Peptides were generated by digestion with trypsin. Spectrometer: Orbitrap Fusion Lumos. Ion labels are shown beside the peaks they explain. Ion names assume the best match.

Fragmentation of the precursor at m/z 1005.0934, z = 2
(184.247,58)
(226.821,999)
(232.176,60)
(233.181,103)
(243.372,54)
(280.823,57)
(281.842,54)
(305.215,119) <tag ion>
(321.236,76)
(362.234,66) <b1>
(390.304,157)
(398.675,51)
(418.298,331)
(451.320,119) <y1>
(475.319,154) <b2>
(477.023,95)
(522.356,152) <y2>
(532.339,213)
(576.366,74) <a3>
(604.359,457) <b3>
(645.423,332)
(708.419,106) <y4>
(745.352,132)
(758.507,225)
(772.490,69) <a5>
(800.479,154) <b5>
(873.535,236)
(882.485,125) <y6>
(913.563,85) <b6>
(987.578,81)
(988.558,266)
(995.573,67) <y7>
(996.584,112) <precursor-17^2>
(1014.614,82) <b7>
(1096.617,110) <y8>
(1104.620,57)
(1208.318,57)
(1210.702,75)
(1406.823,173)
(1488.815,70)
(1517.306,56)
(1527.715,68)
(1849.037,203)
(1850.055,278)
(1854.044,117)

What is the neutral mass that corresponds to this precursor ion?
2008.172 Da [(m/z − 1.00728) × 2].

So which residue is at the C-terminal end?
Lysine, written K.

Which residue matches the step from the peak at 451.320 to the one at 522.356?
Subtraction gives 71.036, which matches the residue mass of alanine (A) (71.037).

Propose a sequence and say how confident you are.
{"(tmtpro)-GIEPVITLSSGEAK(tmtpro)": "99%"}

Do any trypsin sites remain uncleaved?
None.

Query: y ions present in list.
y1, y2, y4, y6, y7 and y8.

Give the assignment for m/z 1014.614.
The ion b7 accounts for m/z 1014.614: the first 7 residues (GIEPVIT), charge 1+.